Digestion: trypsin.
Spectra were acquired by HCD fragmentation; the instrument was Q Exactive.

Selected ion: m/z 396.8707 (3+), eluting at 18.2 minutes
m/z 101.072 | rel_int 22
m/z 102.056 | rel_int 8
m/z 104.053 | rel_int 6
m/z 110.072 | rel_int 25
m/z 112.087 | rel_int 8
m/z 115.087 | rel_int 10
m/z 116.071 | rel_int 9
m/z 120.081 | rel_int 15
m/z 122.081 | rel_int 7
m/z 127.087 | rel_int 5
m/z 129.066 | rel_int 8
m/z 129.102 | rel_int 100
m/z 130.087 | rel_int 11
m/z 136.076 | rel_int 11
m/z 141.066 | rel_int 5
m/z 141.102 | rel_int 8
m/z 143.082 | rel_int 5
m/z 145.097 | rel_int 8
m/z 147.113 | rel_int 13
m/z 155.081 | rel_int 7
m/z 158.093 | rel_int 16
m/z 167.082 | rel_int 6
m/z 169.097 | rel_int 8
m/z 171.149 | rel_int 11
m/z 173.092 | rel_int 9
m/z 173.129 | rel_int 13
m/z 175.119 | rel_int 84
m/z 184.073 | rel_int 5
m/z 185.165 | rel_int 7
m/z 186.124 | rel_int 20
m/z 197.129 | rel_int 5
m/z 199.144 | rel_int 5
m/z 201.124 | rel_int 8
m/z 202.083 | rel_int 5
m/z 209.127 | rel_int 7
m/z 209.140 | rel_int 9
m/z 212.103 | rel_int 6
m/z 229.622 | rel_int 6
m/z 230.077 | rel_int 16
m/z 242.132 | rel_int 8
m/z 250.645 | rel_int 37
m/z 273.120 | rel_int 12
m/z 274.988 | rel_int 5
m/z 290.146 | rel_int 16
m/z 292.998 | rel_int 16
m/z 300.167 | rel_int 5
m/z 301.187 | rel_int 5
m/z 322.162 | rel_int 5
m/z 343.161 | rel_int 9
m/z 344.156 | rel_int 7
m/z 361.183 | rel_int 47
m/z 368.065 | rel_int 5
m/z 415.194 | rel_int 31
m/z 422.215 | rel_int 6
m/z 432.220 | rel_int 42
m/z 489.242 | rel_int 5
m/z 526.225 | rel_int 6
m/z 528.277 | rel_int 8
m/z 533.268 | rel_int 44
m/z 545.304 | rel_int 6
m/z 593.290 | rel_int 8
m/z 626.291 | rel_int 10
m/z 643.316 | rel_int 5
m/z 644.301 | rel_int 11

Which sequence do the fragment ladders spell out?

In neutral form, the 3+ precursor at m/z 396.8707 has a mass of 1187.590 Da.

y series, read from the C-terminus, starting from water plus a proton (19.018):
y1 175.119: +156.101 = R
y2 290.146: +115.027 = D
y3 361.183: +71.037 = A
y4 432.220: +71.037 = A
y5 533.268: +101.048 = T
MH+ minus the last y ion: 655.33 = a gap of unknown composition

Reading from the N-terminal end, the b series starts at a proton (1.007):
b2 186.124: +185.117 = possibly G + K
b3 300.167: +114.043 = N
b4 415.194: +115.027 = D
b5 528.277: +113.083 = L/I

The complement of y 533.268 lies 128.06 from b 528.277: Q

The steps fix (185.117 Da)NDLQTAADR, where a mass stands for residues that they leave open. Read L as L or I.

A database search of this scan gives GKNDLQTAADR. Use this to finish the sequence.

185.117 Da is GK, whose residues add up to 185.116.
Its calculated mass is 1187.589 Da, and the precursor gives 1187.590.

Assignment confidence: 99%
What each peak is: 175.119 [y1], 290.146 [y2], 361.183 [y3], 432.220 [y4], 533.268 [y5], 186.124 [b2], 300.167 [b3], 415.194 [b4], 528.277 [b5], 158.093 [y1-NH3], 273.120 [y2-NH3], 344.156 [y3-NH3], 643.316 [y6-H2O], 644.301 [y6-NH3], 322.162 [y6-H2O 2+], 169.097 [b2-NH3], 115.087 [int. AA-CO], 143.082 [int. AA], 145.097 [int. TA-CO], 155.081 [int. TA-H2O], 173.092 [int. TA], 202.083 [int. ND-CO], 230.077 [int. ND], 343.161 [int. NDL], 101.072 [immonium Q], 112.087 [immonium R-NH3]